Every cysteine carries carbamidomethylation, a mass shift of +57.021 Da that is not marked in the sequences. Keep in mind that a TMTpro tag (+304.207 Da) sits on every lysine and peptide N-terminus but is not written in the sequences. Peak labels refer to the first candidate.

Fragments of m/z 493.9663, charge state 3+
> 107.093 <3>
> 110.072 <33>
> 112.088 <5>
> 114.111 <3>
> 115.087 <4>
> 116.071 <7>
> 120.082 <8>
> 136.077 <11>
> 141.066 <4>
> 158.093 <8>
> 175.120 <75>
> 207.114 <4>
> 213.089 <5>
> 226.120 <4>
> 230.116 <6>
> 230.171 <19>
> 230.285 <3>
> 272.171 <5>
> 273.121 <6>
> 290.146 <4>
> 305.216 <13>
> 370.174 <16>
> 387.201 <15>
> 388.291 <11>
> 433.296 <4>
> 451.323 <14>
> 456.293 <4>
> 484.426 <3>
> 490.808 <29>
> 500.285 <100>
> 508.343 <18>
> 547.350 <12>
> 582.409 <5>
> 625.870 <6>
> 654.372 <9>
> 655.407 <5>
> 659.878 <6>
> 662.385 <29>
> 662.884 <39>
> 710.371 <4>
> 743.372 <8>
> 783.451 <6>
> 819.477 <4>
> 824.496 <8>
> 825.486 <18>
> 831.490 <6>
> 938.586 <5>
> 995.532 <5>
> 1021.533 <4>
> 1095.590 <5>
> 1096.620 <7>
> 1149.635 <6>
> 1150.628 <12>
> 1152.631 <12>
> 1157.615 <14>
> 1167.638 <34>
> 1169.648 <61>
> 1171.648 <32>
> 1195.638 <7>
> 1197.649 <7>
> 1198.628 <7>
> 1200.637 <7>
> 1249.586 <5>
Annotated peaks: 112.088 imm. R-NH3, 158.093 y1-NH3, 175.120 y1, 273.121 y2-NH3, 290.146 y2, 305.216 whole tag, 370.174 y3-NH3, 387.201 y3, 433.296 b3²⁺, 490.808 b4²⁺, 500.285 y4, 547.350 b5²⁺, 743.372 y7
Plausible peptides:
* KAGDLPDR (99%)
Backbone bonds with an ion: 6 of 7 | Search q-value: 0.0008 | Observed mass: 1478.877 Da | Order not fixed by the main ion series: A2-G3

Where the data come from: Sample: Mus musculus. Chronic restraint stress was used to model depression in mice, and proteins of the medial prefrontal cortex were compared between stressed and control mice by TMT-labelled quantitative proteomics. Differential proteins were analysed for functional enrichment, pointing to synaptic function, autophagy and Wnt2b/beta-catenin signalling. Sample details: material: medial prefrontal cortex. Digestion protease: trypsin. Tandem mass spectra were obtained on Orbitrap Fusion Lumos.